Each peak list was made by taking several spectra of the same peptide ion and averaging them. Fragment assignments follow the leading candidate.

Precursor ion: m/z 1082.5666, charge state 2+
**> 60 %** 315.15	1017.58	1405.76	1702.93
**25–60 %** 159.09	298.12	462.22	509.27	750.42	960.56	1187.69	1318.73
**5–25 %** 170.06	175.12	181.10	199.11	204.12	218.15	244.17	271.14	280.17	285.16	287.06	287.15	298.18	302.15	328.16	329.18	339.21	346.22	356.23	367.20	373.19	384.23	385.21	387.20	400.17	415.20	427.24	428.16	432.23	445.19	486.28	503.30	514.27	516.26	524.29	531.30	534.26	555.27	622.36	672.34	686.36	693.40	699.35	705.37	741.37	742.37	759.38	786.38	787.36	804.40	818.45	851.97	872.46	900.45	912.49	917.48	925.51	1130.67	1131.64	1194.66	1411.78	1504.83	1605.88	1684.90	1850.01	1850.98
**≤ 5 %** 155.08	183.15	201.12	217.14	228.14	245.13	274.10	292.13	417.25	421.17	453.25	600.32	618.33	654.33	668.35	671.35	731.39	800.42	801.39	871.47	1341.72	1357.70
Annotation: 315.15 = b_2 | 1702.93 = y_17 | 1405.76 = y_14 | 1017.58 = y_10 | 1187.69 = y_12 | 159.09 = imm. W | 298.12 = b_2-NH3 | 960.56 = y_9 | 750.42 = y_7 | 509.27 = y_4 | 462.22 = b_3 | 1318.73 = y_13 | 1850.01 = y_18 | 925.51 = y_18^2 | 1504.83 = y_15 | 1130.67 = y_11 | 1850.98 = y_18 iso1 | 622.36 = y_5 | 218.15 = y_2 | 851.97 = y_17^2 | 280.17 = internal PTV-H2O | 1605.88 = y_16 | 516.26 = internal PTVSM | 181.10 = internal PT-H2O | 741.37 = b_6-H2O | 298.18 = internal PTV | 199.11 = internal PT | 693.40 = y_6 | 445.19 = b_3-NH3 | 346.22 = y_3 | 385.21 = internal PTVS | 287.15 = a_2 | 339.21 = internal PIGA | 373.19 = internal QFP | 302.15 = internal MGL | 742.37 = b_6-NH3 | 329.18 = y_3-NH3 | 201.12 = y_2-NH3 | 245.13 = internal FP | 292.13 = internal YQ | 217.14 = internal FP-CO | 228.14 = internal GLG | 155.08 = internal GP
Potential peptides:
- WQFPTVSMGLGPIGAIYQAK 99%
Modifications: none | Chemical formula: C102H154N24O26S | Calculated mass: 2163.1187 Da | Explained intensity: 68% | Species: Escherichia coli | Residues whose order the peaks leave open: W1-Q2, P12-I13, A19-K20

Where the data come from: Sample: Escherichia coli. Fragmentation: HCD.